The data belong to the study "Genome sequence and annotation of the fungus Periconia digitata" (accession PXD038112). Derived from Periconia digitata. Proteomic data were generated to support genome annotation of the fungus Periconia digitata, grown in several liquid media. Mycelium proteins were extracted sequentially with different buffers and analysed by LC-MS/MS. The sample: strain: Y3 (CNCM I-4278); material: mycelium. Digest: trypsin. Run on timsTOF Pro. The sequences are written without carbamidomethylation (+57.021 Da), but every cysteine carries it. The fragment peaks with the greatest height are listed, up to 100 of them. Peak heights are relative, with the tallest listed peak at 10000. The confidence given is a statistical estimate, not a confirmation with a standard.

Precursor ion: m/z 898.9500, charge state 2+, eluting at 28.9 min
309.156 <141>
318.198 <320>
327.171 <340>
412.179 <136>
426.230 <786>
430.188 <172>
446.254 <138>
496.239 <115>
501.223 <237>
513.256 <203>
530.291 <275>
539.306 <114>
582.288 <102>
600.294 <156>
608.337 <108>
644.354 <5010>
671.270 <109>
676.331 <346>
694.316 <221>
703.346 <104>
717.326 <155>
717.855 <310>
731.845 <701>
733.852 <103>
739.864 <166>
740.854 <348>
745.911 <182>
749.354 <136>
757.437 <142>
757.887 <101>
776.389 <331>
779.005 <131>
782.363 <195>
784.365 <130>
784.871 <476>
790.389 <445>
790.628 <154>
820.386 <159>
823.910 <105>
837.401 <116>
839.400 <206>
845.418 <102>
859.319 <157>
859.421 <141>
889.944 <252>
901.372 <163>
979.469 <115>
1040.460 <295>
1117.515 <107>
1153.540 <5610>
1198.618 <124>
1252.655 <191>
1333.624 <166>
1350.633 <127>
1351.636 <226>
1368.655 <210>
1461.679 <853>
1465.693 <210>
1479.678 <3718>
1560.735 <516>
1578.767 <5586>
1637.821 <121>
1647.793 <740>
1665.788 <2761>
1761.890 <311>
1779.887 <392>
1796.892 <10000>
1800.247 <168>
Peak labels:
y3 318.198
y4 446.254
y6 644.354
y7 757.437
b4 430.188
b5 501.223
b6 600.294
b10 1040.460
b11 1153.540
b13 1351.636
b13++ 676.331
b14 1479.678
b15 1578.767
b16 1665.788
y14-H2O++ 739.864
y16-H2O++ 839.400
b4-H2O 412.179
b6-H2O 582.288
b8-H2O 820.386
b13-H2O 1333.624
b14-H2O 1461.679
b14-NH3++ 731.845
b15-H2O 1560.735
b16-H2O 1647.793
parent-H2O++ 889.944
parent 1796.892
internal PTQV 426.230
Assignment: TQAEAVHTSDIPTQVSL (secure, 99%)
Modifications: none
Monoisotopic mass: 1795.8952 Da
Cleavages seen: 9 of 16
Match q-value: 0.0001
Protein match: Superoxide dismutase (PDIGIT_LOCUS9213, A0A9W4UK25)
Taxon: Periconia digitata
Residues the ladder does not order: T1-E4, H7-D10, P12-T13